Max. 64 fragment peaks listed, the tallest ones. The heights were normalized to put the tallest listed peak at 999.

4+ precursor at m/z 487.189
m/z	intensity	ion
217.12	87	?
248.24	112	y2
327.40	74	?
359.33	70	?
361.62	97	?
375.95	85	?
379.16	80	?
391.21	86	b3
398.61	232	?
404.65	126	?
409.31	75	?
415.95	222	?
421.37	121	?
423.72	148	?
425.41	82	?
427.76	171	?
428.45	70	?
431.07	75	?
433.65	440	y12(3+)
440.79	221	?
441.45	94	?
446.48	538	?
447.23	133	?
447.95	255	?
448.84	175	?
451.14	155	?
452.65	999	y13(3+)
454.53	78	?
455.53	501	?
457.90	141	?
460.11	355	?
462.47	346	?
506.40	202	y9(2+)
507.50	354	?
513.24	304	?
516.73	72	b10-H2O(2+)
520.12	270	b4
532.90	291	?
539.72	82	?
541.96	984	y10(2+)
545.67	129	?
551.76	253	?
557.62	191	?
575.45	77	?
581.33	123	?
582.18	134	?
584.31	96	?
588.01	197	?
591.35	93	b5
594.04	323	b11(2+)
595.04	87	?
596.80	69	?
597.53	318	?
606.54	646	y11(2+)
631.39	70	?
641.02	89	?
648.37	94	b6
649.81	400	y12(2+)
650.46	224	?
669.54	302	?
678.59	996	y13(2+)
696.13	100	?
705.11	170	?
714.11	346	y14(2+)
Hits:
#1 [+57.0215]-M[+15.9949]ADEAGSEADHEGTHSTK [medium]
#2 M[+15.9949]AD[+57.0215]EAGSEADHEGTHSTK [very low]
#3 M[+15.9949]ADE[+57.0215]AGSEADHEGTHSTK [very low]
These differ only in where the modification sits.
Observed mass: 1944.727 Da

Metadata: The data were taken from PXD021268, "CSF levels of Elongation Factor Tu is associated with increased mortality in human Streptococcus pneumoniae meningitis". Sample: Homo sapiens. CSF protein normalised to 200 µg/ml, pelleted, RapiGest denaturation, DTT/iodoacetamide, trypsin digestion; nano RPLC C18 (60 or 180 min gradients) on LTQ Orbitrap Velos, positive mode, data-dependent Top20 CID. Sample conditions: material: cerebrospinal fluid; clinical group: pneumococcal meningitis; time: hospital admission, before antibiotics. Protease for the digest: trypsin. The experiment used CID for fragmentation. Fragments were measured at unit resolution, so match them within 0.5 m/z.